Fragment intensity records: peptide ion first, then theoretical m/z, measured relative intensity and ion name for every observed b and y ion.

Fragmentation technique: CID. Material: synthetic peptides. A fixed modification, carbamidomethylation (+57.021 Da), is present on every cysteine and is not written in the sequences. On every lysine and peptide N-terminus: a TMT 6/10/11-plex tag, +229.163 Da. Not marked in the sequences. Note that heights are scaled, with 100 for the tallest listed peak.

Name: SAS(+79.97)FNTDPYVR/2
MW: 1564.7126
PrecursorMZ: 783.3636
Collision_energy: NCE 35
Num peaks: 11
388.239 1 b2
534.303 100 y4
649.330 1 y5
702.306 1 b4
750.378 7 y6
816.349 1 b5
864.421 1 y7
917.397 8 b6
1011.489 6 y8
1032.424 35 b7
1391.608 1 b10

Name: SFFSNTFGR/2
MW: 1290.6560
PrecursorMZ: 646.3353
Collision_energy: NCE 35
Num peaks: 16
232.140 5 y2
317.202 60 b1
341.169 5 y6++
379.209 19 y3
464.271 61 b2
480.257 24 y4
594.299 23 y5
611.339 80 b3
681.331 64 y6
698.371 42 b4
812.414 61 b5
828.400 81 y7
913.462 100 b6
975.468 89 y8
1060.530 52 b7
1117.552 67 b8

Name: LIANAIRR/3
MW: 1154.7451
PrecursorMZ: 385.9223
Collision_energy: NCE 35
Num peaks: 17
175.119 55 y1
222.656 6 y3++
258.174 16 y4++
315.196 24 y5++
331.220 20 y2
343.254 31 b1
350.714 10 y6++
407.256 24 y7++
444.304 22 y3
456.338 75 b2
491.324 100 b7++
515.341 12 y4
527.375 49 b3
629.384 2 y5
641.418 33 b4
712.456 20 b5
825.540 6 b6

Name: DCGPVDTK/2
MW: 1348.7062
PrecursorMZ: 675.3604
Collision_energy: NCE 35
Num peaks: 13
345.197 17 b1
346.213 1 y4++
376.276 9 y1
477.323 97 y2
505.228 10 b2
562.249 10 b3
592.350 10 y3
758.370 5 b5
788.472 10 y5
845.493 11 y6
873.397 100 b6
974.445 6 b7
1005.524 16 y7

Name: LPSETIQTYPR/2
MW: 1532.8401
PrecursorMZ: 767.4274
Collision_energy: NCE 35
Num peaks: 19
272.172 1 y2
343.254 31 b1
435.235 2 y3
527.339 1 b3
536.283 2 y4
596.304 2 y10++
656.382 6 b4
664.341 2 y5
757.429 5 b5
777.425 3 y6
870.513 4 b6
878.473 8 y7
998.572 3 b7
1007.516 2 y8
1094.548 3 y9
1099.620 3 b8
1191.600 100 y10
1262.683 4 b9
1359.736 1 b10

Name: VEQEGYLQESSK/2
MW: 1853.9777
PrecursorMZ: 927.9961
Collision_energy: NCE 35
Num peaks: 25
329.239 23 b1
376.276 73 y1
458.281 46 b2
463.308 19 y2
550.340 65 y3
570.809 12 y8++
586.340 38 b3
679.382 42 y4
699.359 4 y10++
715.382 65 b4
763.880 4 y11++
772.404 38 b5
807.441 46 y5
920.525 35 y6
935.467 69 b6
1048.551 46 b7
1083.588 15 y7
1140.610 100 y8
1176.610 38 b8
1269.652 35 y9
1305.652 50 b9
1392.684 15 b10
1397.711 35 y10
1479.716 35 b11
1526.754 46 y11